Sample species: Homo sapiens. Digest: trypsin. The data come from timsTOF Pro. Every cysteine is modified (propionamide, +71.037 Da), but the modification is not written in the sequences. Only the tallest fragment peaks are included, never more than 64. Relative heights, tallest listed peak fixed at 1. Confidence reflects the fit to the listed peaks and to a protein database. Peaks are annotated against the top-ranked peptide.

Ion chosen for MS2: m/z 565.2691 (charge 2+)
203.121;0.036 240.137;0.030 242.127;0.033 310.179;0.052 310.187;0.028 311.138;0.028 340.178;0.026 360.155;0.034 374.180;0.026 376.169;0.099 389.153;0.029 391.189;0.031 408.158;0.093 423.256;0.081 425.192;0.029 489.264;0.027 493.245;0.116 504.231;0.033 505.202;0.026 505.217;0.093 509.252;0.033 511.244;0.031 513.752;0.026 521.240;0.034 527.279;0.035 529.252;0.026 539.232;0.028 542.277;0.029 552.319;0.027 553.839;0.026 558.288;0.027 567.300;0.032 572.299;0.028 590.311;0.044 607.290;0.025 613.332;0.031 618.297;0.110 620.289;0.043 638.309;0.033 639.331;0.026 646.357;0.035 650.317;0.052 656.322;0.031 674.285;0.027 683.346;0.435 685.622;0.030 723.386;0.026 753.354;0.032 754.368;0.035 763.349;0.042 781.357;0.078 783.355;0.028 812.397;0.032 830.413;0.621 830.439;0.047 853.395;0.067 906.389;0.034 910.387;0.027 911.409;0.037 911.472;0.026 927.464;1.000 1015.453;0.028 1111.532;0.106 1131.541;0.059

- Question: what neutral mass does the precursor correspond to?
  The value is 1128.524 Da, the product of (m/z − 1.00728) and 2.

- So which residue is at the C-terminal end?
  Lysine [K].

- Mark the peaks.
  310.179 (y2 +YK); 423.256 (y3 +I); 683.346 (y5 +ME); 830.413 (y6 +F); 927.464 (y7 +P); 812.397 (y6-H2O); 360.155 (int(DPF)); 376.169 (int(PFM)); 408.158 (int(FME)); 521.240 (int(FMEI)); 618.297 (int(PFMEI)); 781.357 (int(PFMEIY))

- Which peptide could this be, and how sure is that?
  1. SDPFMEIYK, high

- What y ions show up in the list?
  y2, y3, y5, y6 and y7.